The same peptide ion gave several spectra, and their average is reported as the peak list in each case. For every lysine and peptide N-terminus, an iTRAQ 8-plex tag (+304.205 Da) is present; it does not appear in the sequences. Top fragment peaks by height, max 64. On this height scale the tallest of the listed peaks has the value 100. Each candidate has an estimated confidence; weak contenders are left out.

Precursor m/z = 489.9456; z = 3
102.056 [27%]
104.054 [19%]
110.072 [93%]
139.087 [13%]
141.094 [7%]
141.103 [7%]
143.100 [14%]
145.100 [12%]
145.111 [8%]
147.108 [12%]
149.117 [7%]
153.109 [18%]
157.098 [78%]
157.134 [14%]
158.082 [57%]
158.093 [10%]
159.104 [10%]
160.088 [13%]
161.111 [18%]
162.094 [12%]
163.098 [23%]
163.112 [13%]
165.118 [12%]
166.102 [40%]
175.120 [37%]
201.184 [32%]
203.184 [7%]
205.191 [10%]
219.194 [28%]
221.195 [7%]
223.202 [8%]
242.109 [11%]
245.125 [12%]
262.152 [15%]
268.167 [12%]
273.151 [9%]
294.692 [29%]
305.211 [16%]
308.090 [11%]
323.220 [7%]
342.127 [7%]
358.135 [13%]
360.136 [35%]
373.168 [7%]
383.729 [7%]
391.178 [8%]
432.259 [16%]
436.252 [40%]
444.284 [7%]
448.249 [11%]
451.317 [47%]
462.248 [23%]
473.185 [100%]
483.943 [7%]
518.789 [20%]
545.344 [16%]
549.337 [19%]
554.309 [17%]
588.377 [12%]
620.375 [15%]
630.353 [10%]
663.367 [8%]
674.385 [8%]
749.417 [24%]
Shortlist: {"REGFELAVSR": "fairly high, 90%"}
Calculated monoisotopic mass: 1466.8148 Da
Backbone bonds with an ion: 6 of 9
Source protein: Large ribosomal subunit assembly factor BipA (bipA, P0DTT0)
Position in protein: 375-384
Peak identities:
102.056 [27%] "immonium E"
104.054 [19%] "?"
110.072 [93%] "?"
139.087 [13%] "?"
141.094 [7%] "?"
141.103 [7%] "?"
143.100 [14%] "?"
145.100 [12%] "?"
145.111 [8%] "?"
147.108 [12%] "?"
149.117 [7%] "?"
153.109 [18%] "?"
157.098 [78%] "?"
157.134 [14%] "?"
158.082 [57%] "?"
158.093 [10%] "y1-NH3+"
159.104 [10%] "?"
160.088 [13%] "?"
161.111 [18%] "?"
162.094 [12%] "?"
163.098 [23%] "?"
163.112 [13%] "?"
165.118 [12%] "?"
166.102 [40%] "?"
175.120 [37%] "y1+"
201.184 [32%] "?"
203.184 [7%] "?"
205.191 [10%] "?"
219.194 [28%] "?"
221.195 [7%] "?"
223.202 [8%] "?"
242.109 [11%] "?"
245.125 [12%] "y2-NH3+"
262.152 [15%] "y2+"
268.167 [12%] "?"
273.151 [9%] "?"
294.692 [29%] "?"
305.211 [16%] "cleaved tag"
308.090 [11%] "?"
323.220 [7%] "?"
342.127 [7%] "?"
358.135 [13%] "?"
360.136 [35%] "?"
373.168 [7%] "?"
383.729 [7%] "?"
391.178 [8%] "?"
432.259 [16%] "y4+"
436.252 [40%] "?"
444.284 [7%] "?"
448.249 [11%] "?"
451.317 [47%] "?"
462.248 [23%] "b5++"
473.185 [100%] "?"
483.943 [7%] "p-H2O+++"
518.789 [20%] "b6++"
545.344 [16%] "y5+"
549.337 [19%] "?"
554.309 [17%] "b7++"
588.377 [12%] "?"
620.375 [15%] "?"
630.353 [10%] "b3-NH3+"
663.367 [8%] "?"
674.385 [8%] "y6+"
749.417 [24%] "?"

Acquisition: Species of origin: Escherichia coli. The method of fragmentation was HCD.